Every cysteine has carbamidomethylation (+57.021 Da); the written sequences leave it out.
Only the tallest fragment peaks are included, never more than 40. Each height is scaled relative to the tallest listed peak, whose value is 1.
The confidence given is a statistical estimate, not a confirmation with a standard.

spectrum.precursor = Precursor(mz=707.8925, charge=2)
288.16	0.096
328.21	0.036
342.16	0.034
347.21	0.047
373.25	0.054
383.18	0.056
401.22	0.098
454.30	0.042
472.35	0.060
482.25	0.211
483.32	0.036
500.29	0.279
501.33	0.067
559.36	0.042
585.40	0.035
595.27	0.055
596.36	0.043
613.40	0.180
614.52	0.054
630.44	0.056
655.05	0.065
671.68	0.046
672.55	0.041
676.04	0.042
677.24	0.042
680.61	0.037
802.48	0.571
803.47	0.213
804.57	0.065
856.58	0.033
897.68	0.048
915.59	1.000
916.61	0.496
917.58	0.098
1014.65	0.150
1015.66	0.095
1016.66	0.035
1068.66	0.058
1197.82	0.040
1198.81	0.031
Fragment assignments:
347.21,y3+ +EAK
559.36,y5+ +LV
630.44,y6+ +A
802.48,y8+ +N[+0.9840]G
915.59,y9+ +I
1014.65,y10+ +V
288.16,b3+ +TAD
401.22,b4+ +L
500.29,b5+ +V
613.40,b6+ +I
856.58,b9+ +N[+0.9840]GA
1068.66,b11+ +LV
1197.82,b12+ +E
897.68,y9-H2O+
383.18,b4-H2O+
482.25,b5-H2O+
595.27,b6-H2O+
373.25,a4+
472.35,a5+
585.40,a6+
501.33,b5+ isotope
614.52,b6+ isotope
803.47,y8+ isotope
916.61,y9+ isotope
1015.66,y10+ isotope
1198.81,b12+ isotope
Potential peptides: {"TADLVIN[+0.9840]GALVEAK": "95%"}
PTMs: deamidation on N7
Monoisotopic mass: 1413.7715 Da
Precursor error: -0.8 ppm
Explained intensity: 86%
Bonds covered: 8 of 13
Precursor neutral mass: 1413.770 Da
Order taken from the database: T1-D3, N7-G8, L10-V11, A13-K14

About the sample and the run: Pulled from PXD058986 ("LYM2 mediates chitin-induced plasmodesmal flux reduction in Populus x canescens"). Species: Populus tremula x Populus alba. The sample: strain: INRA 717-1B4; material: leaf; extract: chitin bead affinity pull-down, SDS-PAGE gel slice in-gel tryptic digest. For digestion, trypsin was used. Instrument of acquisition: LTQ Orbitrap Velos. Fragment tolerance: 0.5 m/z.